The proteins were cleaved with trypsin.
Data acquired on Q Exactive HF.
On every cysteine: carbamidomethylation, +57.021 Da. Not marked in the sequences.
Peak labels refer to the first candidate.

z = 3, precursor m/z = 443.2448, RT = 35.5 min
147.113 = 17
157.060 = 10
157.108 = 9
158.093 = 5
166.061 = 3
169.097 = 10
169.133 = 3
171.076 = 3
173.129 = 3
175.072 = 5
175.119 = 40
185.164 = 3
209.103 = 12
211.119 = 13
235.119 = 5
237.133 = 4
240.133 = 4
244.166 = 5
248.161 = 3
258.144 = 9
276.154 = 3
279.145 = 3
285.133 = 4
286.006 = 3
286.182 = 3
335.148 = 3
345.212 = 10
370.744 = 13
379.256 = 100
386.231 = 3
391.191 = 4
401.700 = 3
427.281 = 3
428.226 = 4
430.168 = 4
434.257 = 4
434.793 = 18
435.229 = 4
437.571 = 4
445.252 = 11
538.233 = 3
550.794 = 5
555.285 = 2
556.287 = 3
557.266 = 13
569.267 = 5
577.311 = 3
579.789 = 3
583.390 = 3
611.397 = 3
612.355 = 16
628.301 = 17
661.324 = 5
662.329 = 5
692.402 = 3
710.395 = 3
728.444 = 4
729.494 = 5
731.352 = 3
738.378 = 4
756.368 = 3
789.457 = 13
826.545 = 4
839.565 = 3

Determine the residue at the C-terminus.
R, that is, arginine.

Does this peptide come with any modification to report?
No reportable modification.

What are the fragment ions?
175.119 y1, 386.231 y7(2+), 550.794 y10(2+), 428.226 b4, 557.266 b5, 628.301 b6, 756.368 b8, 577.311 b11(2+), 157.108 y1-H2O, 158.093 y1-NH3, 427.281 y3-NH3, 612.355 y5-NH3, 211.119 b2-NH3, 437.571 precursor-NH3(3+)

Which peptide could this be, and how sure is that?
ARAEEAAGQLRR
Confidence: near certain
Alternatives: none close

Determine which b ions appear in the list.
b4, b5, b6, b8 and b11.

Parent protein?
Retinol dehydrogenase 14 (RDH14, Q9HBH5), residues 78 to 89.

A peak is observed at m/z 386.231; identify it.
m/z 386.231 is y7(2+): the last 7 residues (AAGQLRR), charge 2+.